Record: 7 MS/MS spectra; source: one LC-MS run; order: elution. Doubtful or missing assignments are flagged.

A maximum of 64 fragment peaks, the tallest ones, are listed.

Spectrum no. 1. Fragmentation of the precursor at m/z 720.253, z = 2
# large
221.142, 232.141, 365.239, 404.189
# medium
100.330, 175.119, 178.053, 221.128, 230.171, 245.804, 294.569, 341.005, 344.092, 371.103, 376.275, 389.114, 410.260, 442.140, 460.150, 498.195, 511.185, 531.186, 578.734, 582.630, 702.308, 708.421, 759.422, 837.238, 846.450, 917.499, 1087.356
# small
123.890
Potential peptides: unknown
Neutral mass: 1438.491 Da

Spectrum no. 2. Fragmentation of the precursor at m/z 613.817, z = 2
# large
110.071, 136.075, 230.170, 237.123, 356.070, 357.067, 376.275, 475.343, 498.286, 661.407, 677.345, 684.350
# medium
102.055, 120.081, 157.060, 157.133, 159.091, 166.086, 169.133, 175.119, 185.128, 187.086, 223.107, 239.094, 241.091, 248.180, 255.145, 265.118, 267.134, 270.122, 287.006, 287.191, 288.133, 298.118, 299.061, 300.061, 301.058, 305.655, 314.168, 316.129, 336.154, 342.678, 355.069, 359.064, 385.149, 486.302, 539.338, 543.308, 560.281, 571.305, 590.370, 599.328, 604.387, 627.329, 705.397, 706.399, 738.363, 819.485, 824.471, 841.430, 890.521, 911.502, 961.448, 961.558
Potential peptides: unidentified
Neutral mass: 1225.619 Da

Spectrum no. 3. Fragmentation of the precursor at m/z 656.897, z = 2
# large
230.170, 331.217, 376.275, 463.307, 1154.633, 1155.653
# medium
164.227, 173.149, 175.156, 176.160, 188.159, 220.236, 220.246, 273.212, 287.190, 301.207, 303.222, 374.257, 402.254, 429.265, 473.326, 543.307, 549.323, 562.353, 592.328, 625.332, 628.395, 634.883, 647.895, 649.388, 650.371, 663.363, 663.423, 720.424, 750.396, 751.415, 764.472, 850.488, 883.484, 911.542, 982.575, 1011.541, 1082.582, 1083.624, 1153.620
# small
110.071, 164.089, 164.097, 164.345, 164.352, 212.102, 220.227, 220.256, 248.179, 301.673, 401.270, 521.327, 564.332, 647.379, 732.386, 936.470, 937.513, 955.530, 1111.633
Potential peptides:
1. [+229.1629]-ATLTYASK[+229.1629], probability 30%
2. something else, probability 70%
Neutral mass: 1311.779 Da
Annotated peaks:
mz,ion
230.170,intact tag
376.275,y1
463.307,y2
402.254,b2
647.895,precursor-H2O^2
301.207,b1
911.542,y6
273.212,a1
850.488,b6
374.257,a2
937.513,b7
Further peaks fit a co-eluting peptide: [+229.1629]-AQYASWK[+229.1629] (2+, m/z 656.38): b2 429.265, y2 562.353, b3 592.328, y3 649.388, b4 663.363, y4 720.424, b5 750.396, y5 883.484, b6 936.470, y6 1011.541

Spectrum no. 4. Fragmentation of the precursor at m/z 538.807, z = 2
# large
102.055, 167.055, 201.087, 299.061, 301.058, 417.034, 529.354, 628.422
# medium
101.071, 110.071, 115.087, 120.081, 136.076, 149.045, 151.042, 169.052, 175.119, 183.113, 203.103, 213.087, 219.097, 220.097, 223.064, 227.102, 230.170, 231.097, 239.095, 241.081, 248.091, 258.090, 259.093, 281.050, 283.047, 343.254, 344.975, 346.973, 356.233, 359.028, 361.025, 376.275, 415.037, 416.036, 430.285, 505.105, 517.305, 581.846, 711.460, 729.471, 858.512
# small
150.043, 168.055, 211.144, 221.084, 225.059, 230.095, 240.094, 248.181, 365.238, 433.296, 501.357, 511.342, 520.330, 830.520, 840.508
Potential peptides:
1. [+229.1629]-LSVVTEEA, probability 85%
2. something else, probability 15%
Formula: C44[13C]4H82N9[15N]O17 | From protein: Type IV pilus assembly protein PilO (E8L03_05340, A0ABX6NF19) | Neutral mass: 1075.599 Da | Stretches of unproven order: E7-A8
Annotated peaks:
mz,ion
201.087,y2-H2O
529.354,b3
102.055,immonium E
628.422,b4
711.460,b5-H2O
729.471,b5
230.170,intact tag
858.512,b6
430.285,b2
219.097,y2
343.254,b1
511.342,b3-H2O
501.357,a3
830.520,a6
840.508,b6-H2O

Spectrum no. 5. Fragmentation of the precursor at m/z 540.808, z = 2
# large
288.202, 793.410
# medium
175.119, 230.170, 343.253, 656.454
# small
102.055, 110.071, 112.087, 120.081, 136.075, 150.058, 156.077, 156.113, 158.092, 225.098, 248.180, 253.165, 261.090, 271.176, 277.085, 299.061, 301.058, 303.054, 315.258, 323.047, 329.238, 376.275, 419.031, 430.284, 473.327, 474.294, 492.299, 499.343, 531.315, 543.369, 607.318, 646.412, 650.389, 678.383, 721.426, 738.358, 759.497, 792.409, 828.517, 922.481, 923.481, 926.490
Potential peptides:
1. [+229.1629]-LMGFDIR, probability 85%
2. something else, probability 15%
Formula: C46[13C]4H82N11[15N]O12S | Neutral mass: 1079.601 Da | Stretches of unproven order: none
Annotated peaks:
mz,ion
288.202,y2
793.410,b5
175.119,y1
230.170,intact tag
343.253,b1
271.176,y2-NH3
474.294,b2
120.081,immonium F
315.258,a1
531.315,b3
158.092,y1-NH3
678.383,b4
738.358,y6
650.389,a4
112.087,immonium R-NH3
607.318,y5

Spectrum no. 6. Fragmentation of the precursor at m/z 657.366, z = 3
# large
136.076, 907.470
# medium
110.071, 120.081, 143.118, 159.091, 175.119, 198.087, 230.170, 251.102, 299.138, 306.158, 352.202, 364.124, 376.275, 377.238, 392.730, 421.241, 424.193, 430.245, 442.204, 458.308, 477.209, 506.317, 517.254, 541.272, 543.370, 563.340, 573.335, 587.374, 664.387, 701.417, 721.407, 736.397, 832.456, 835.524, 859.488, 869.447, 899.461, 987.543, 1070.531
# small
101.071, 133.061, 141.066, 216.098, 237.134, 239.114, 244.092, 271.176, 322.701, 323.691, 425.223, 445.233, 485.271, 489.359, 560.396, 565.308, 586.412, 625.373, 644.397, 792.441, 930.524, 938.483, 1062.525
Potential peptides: unknown
Neutral mass: 1969.076 Da

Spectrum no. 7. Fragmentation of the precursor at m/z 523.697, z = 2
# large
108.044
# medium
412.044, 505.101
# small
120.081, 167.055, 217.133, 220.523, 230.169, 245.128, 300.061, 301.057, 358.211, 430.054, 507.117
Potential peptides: unknown
Neutral mass: 1045.379 Da

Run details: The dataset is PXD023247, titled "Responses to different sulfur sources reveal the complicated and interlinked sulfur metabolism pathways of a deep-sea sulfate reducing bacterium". Biological source: Oceanidesulfovibrio marinus. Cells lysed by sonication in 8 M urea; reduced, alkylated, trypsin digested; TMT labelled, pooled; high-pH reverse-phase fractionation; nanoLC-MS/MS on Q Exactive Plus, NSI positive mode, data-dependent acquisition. Sample conditions: run type: fraction series; strain: CS1; material: cells. Digestion enzyme: trypsin. Instrument used: Q Exactive Plus. Fragmentation used: HCD.